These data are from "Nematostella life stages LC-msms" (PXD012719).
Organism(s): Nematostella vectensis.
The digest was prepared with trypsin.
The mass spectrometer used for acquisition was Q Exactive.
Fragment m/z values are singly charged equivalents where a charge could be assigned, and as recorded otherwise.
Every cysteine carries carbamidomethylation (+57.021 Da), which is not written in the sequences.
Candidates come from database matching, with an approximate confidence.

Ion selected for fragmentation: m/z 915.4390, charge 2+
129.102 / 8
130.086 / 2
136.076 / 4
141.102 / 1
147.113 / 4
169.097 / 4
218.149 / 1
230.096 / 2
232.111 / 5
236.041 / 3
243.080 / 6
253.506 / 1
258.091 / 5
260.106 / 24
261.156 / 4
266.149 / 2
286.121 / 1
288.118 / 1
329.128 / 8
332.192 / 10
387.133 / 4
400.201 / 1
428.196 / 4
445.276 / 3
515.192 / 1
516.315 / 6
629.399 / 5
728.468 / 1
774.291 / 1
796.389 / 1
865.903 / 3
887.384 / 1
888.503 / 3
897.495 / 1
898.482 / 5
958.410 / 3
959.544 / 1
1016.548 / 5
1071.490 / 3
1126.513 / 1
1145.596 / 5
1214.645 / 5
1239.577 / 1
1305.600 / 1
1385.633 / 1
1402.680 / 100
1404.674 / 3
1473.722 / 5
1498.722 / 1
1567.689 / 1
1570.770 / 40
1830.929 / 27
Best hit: VCPAPCEGACVLAINAK
Confidence: confident
Could also be: none
Modifications: only the fixed ones
Formula: C76H128N22O24S3
Calculated monoisotopic mass: 1828.8634 Da
Explained intensity: 77%
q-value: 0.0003
Source protein: glutamate synthase (NADH) (NEMVEDRAFT_v1g168875, A7SC78)
Protein positions: 1387-1403
Species: Nematostella vectensis
Neutral mass: 1828.863 Da
Fragment assignments:
y1-H2O	129.102
y1-NH3	130.086
int(PA-CO)	141.102
y1	147.113
int(PA)	169.097
y2	218.149
int(CP-CO)	230.096
a2	232.111
int(CP)	258.091
b2	260.106
int(PAP)	266.149
int(CPA)	329.128
y3	332.192
int(PCE)	387.133
a4	400.201
b4	428.196
y4	445.276
int(PCEGA)	515.192
y5	516.315
y6	629.399
y7	728.468
y16^2	865.903
y8	888.503
y9	959.544
y10	1016.548
y11	1145.596
y13	1402.680
y14	1473.722
y15	1570.770